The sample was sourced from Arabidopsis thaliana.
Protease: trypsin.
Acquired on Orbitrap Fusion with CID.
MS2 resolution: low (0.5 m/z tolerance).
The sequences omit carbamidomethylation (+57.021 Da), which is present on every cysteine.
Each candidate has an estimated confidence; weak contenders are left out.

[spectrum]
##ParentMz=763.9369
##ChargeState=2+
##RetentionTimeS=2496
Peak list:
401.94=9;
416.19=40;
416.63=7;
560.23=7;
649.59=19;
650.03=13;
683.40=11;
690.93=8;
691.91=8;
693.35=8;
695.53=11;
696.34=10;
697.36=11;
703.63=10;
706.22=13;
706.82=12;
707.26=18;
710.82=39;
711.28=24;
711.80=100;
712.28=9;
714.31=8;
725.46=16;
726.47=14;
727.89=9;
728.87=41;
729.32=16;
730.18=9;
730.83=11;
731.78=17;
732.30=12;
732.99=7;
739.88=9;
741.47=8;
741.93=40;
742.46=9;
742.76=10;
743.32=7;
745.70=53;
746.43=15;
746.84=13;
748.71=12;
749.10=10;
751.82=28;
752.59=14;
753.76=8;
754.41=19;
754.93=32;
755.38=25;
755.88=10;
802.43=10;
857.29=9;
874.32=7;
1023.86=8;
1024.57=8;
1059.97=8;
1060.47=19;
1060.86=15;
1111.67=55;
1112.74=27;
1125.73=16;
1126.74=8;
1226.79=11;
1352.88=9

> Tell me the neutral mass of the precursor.
1525.859 Da; that is (m/z − 1.00728) times 2.

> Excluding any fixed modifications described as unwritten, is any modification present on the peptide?
None to report.

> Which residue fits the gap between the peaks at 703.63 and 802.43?
The gap comes to 98.80. The residue that fits is valine (V), residue mass 99.07.

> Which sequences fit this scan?
SGRTPILVATDVAAR [0.99]

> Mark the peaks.
y4 at 416.19 | y7 at 703.63 | y8 at 802.43 | y8(2+) at 401.94 | y11 at 1125.73 | y12 at 1226.79 | y13(2+) at 691.91 | b7 at 725.46 | b11 at 1111.67 | b14 at 1352.88 | prec-H2O(2+) at 754.93 | b11 M+1 at 1112.74 | y11 M+1 at 1126.74

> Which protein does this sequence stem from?
DEAD-box ATP-dependent RNA helicase 37 (RH37, Q84W89), residues 466 to 480 (other genes whose proteins hold it: 2).

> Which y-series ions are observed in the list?
y4, y7, y8, y11, y12 and y13.

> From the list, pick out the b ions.
b7, b11 and b14.